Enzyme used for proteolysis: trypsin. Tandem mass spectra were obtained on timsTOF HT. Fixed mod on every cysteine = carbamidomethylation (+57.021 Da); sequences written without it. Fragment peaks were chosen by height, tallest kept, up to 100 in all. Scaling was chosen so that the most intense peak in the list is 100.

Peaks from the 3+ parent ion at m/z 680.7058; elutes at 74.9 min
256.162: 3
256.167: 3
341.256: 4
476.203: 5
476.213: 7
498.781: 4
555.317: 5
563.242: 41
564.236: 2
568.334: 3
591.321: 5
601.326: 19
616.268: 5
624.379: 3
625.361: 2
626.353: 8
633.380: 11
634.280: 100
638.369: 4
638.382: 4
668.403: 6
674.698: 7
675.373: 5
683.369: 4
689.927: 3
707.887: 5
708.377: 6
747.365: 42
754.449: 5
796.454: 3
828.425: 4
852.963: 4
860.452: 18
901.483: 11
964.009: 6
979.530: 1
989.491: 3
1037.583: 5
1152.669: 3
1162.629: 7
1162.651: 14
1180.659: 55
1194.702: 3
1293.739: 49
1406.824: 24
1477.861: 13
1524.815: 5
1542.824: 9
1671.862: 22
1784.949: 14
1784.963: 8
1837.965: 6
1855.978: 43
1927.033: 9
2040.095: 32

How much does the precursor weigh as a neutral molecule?
Applying (m/z − 1.00728) × 3 yields 2039.096 Da.

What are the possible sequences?
LAALEQKPLSELLASEDGR (99%)

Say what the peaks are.
- b3, 256.17
- y4, 476.21
- y5, 563.24
- y6-H2O, 616.27
- b6, 626.35
- y6, 634.28
- b12-H2O²⁺, 638.37
- precursor-H2O³⁺, 674.70
- y13²⁺, 707.89
- y7, 747.37
- b7, 754.45
- y8, 860.45
- y18²⁺, 964.01
- y9, 989.49
- a11, 1152.67
- b11-H2O, 1162.65
- b11, 1180.66
- b12, 1293.74
- b13, 1406.82
- b14, 1477.86
- y14-H2O, 1524.82
- y14, 1542.82
- y15, 1671.86
- y16, 1784.95
- y17-H2O, 1837.97
- y17, 1855.98
- y18, 1927.03
- precursor, 2040.10

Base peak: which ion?
The ion y6 gives the peak at m/z 634.280; it corresponds to the last 6 residues (ASEDGR), charge 1+.

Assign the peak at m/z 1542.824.
Ion: y14. m/z: 1542.824. Corresponds to the last 14 residues (QKPLSELLASEDGR), charge 1+.